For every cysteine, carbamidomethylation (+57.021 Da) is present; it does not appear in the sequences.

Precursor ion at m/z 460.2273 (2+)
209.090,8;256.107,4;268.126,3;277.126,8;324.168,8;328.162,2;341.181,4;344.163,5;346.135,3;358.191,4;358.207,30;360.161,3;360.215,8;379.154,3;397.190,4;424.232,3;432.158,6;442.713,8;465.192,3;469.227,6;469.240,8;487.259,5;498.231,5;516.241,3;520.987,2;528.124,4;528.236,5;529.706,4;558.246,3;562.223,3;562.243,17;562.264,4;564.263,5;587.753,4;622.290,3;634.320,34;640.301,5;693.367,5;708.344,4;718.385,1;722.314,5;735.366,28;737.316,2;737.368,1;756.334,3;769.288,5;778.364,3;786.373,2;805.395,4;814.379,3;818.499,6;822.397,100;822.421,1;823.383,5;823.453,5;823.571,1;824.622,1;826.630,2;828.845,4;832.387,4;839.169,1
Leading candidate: PSTFEPNK
Posterior probability: 0.99
Other contenders: none
Calculated monoisotopic mass: 918.4447 Da
Precursor mass error: -5.1 ppm
Share of listed intensity explained: 53%
Backbone bonds with an ion: 5 of 7
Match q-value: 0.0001
Observed mass: 918.440 Da
Specificity: one end was not made by the enzyme
Assigned peaks:
| m/z | ion |
|---|---|
| 358.21 | y3+ |
| 487.26 | y4+ |
| 634.32 | y5+ |
| 735.37 | y6+ |
| 822.40 | y7+ |
| 562.24 | b5+ |
| 341.18 | y3-NH3+ |
| 469.24 | y4-H2O+ |
| 268.13 | b3-H2O+ |

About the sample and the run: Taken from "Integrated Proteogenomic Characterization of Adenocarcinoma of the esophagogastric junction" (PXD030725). Organism of origin: Homo sapiens. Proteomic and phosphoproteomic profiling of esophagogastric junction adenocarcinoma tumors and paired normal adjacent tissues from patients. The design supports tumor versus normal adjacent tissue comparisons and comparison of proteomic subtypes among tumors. The sample: material: esophagogastric junction tissue. Peptides were produced with trypsin as the protease. Mass spectrometer used: autoflex.